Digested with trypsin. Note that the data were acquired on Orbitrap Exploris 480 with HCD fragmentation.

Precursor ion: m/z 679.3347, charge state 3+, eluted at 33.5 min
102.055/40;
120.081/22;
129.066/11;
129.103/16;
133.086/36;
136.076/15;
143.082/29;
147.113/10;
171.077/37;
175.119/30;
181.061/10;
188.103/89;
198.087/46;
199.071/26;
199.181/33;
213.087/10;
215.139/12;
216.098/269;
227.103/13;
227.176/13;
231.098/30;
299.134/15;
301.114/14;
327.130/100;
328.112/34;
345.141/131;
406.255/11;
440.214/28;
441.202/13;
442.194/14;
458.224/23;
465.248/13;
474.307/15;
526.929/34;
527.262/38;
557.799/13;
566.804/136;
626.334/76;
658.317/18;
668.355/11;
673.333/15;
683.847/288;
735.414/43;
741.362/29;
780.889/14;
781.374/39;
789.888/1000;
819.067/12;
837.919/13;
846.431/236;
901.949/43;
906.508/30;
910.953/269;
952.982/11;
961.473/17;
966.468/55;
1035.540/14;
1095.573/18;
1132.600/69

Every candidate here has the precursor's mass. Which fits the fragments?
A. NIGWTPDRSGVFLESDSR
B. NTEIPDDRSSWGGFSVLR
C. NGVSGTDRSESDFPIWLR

Which one? B, NTEIPDDRSSWGGFSVLR. Matched b and y ions stand at 2 for A, 13 for B and 2 for C.

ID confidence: secure, 99%
Assigned peaks: 175.119 -> y1, 474.307 -> y4, 735.414 -> y7, 626.334 -> y11++, 683.847 -> y12++, 741.362 -> y13++, 789.888 -> y14++, 846.431 -> y15++, 910.953 -> y16++, 961.473 -> y17++, 216.098 -> b2, 345.141 -> b3, 458.224 -> b4, 780.889 -> y14-H2O++, 781.374 -> y14-NH3++, 837.919 -> y15-NH3++, 901.949 -> y16-H2O++, 198.087 -> b2-H2O, 199.071 -> b2-NH3, 327.130 -> b3-H2O, 328.112 -> b3-NH3, 440.214 -> b4-H2O, 441.202 -> b4-NH3, 188.103 -> a2, 673.333 -> parent-H2O+++, 213.087 -> internal PD, 231.098 -> internal TE, 102.055 -> Imm-E, 120.081 -> Imm-F